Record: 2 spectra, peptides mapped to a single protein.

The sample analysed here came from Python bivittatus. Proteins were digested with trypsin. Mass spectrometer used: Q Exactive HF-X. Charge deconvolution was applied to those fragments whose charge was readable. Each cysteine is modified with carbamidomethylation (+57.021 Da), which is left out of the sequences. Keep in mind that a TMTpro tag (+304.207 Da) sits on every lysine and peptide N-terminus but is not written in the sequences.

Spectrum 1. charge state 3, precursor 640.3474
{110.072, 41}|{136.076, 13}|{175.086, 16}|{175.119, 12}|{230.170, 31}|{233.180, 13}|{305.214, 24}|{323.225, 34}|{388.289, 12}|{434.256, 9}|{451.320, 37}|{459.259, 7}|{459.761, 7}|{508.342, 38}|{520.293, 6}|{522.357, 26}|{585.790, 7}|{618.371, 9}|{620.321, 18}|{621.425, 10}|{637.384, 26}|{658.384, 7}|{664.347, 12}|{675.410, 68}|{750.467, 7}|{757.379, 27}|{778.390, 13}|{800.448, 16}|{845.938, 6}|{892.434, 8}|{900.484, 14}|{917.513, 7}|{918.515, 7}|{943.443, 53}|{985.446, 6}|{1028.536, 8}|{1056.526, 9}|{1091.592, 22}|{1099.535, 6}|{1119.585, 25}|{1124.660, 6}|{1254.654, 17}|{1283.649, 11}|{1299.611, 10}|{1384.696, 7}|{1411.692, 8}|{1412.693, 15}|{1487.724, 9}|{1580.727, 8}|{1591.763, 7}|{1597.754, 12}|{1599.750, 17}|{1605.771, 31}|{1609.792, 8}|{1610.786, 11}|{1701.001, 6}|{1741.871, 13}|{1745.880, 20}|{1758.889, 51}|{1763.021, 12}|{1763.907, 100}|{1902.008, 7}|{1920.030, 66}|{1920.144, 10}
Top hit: RVDQNW[Oxidation]YEGK
Confidence: 0.90
Matched peaks:
b3: 675.410
y2: 508.342
y1: 451.320
y3: 637.384
b6: 1119.585
intact tag: 305.214
a6: 1091.592
y4: 800.448
b5-17: 900.484
immonium Y: 136.076
b8: 1411.692
b5^2+ 13C: 459.761
b5^2+: 459.259
b5 13C: 918.515
b3-17: 658.384
b5: 917.513
y6-17: 1099.535

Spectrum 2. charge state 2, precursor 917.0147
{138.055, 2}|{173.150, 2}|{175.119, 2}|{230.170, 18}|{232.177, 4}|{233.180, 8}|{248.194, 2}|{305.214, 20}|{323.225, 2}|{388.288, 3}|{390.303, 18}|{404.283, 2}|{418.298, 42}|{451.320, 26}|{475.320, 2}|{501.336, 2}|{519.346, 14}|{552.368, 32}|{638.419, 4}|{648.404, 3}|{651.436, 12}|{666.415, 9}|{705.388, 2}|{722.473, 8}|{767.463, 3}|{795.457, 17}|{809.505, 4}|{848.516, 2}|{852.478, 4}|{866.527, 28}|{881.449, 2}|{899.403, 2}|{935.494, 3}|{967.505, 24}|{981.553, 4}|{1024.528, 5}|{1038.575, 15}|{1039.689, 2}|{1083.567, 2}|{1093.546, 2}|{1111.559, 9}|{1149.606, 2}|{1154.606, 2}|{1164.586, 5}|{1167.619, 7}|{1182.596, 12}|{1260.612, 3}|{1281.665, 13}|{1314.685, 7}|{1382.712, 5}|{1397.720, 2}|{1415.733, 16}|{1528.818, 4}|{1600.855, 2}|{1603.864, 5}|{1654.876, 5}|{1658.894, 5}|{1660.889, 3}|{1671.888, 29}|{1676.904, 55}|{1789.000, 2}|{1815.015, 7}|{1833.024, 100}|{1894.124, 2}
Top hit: ITFEGN[Deamidated]GSAVTK
Confidence: 0.99
Matched peaks:
precursor: 1833.024
b1: 418.298
y2: 552.368
y6: 866.527
y1: 451.320
b6: 967.505
intact tag: 305.214
a1: 390.303
b4: 795.457
y11: 1415.733
y8: 1038.575
b2: 519.346
b10: 1281.665
y3: 651.436
b9: 1182.596
b8: 1111.559
b3: 666.415
y4: 722.473
y10: 1314.685
y9: 1167.619
b11: 1382.712
b9-18: 1164.586
b7: 1024.528
y5: 809.505
b5: 852.478
y7: 981.553
a3: 638.419
a4: 767.463
b3-18: 648.404
b8-18: 1093.546
b2-18: 501.336
a9: 1154.606
y9-18: 1149.606
a8: 1083.567
y11-18: 1397.720
y6-18: 848.516

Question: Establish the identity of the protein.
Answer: Sorbin and SH3 domain-containing protein 2 isoform X1 (SORBS2, A0A9F5MUI1).

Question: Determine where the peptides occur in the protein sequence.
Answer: RVDQNWYEGK (804-813), ITFEGNGSAVTK (1111-1122).

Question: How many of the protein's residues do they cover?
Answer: Sequence coverage is 2% (22 of 1261 residues).